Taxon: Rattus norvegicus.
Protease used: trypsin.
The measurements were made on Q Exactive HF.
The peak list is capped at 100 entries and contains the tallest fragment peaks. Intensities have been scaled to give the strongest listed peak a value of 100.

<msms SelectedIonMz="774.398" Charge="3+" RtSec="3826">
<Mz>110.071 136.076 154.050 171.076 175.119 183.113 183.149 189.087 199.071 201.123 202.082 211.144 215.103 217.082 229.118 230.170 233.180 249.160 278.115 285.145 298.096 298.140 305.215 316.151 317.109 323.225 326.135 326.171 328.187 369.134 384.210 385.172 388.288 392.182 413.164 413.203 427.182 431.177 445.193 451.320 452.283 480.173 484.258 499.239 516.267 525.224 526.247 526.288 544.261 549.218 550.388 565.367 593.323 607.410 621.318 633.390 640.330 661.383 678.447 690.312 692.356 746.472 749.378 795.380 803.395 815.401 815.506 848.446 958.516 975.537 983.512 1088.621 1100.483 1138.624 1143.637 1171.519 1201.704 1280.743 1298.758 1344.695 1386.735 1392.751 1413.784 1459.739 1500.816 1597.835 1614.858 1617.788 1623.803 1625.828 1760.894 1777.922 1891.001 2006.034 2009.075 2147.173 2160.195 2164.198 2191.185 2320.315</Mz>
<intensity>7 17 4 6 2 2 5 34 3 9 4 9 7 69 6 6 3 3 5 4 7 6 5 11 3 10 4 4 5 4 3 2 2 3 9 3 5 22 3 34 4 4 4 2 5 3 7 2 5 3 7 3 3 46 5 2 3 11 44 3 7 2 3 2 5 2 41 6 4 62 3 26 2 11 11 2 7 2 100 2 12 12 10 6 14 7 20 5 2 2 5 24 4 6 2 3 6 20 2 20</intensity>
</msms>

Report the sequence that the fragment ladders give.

Precursor m/z 774.398, charge 3+, neutral mass 2320.172 Da.

The y ions, taken from the C-terminus, build up from water plus a proton (19.018):
y1 451.320: +432.302 = K(+304.21)
y2 550.388: +99.068 = V
y3 607.410: +57.022 = G
y4 678.447: +71.037 = A
y5 815.506: +137.059 = H
y6 975.537: +160.031 = C(+57.02)
y7 1088.621: +113.084 = L/I
y8 1201.704: +113.083 = L/I
y9 1298.758: +97.054 = P
y10 1413.784: +115.026 = D
y11 1500.816: +87.032 = S
y12 1614.858: +114.042 = N
y13 1777.922: +163.064 = Y
y14 1891.001: +113.079 = L/I
y15 2006.034: +115.033 = D
Spacing between the final y ion and MH+: 315.15 = a gap (residues unknown)

b ladder from the N-terminus, baseline proton = 1.007:
b2 217.082: +216.075 = a gap that fits D + T, or E + S (order open)
b3 316.151: +99.069 = V
b4 431.177: +115.026 = D
b5 544.261: +113.084 = L/I

These singly charged ions give only part of the sequence: [216.075]VDLYNSDPLLC[Carbamidomethyl]HAGVK[TMTpro]. Read L as L or I.

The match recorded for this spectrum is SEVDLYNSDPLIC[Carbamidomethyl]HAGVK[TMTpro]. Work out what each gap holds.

- SE: calculated 216.075, observed 216.075
The peptide's calculated mass is 2320.169 Da.

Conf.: 99%
Marked peaks: y9 = 1298.758; b2 = 217.082; y6 = 975.537; y3 = 607.410; y4 = 678.447; y5 = 815.506; y1 = 451.320; a2 = 189.087; y7 = 1088.621; y13 = 1777.922; b4 = 431.177; y12 = 1614.858; Imm-Y = 136.076; y11 = 1500.816; b3 = 316.151; y10 = 1413.784; int(EV-CO) = 201.123; int(PL) = 211.144; b4-H2O = 413.164; int(PLIC[Carbamidomethyl]HA) = 692.356; y2 = 550.388; int(C[Carbamidomethyl]H) = 298.096; y12-NH3 = 1597.835; int(VD) = 215.103; Imm-H = 110.071; b5-H2O = 526.247; y8 = 1201.704; int(EV) = 229.118; y15 = 2006.034; b3-H2O = 298.140; int(YN) = 278.115; b5 = 544.261; a5 = 516.267; int(PLIC[Carbamidomethyl]H) = 621.318; y13-NH3 = 1760.894; intact tag = 305.215; int(PL-CO) = 183.149; int(VDL) = 328.187; y14 = 1891.001; y6-NH3 = 958.516; int(PLIC[Carbamidomethyl]) = 484.258; int(DPL) = 326.171; int(YNSD) = 480.173; int(NS) = 202.082; int(C[Carbamidomethyl]HA) = 369.134; int(DLY) = 392.182; int(SDPL) = 413.203; int(NSD) = 317.109; b2-H2O = 199.071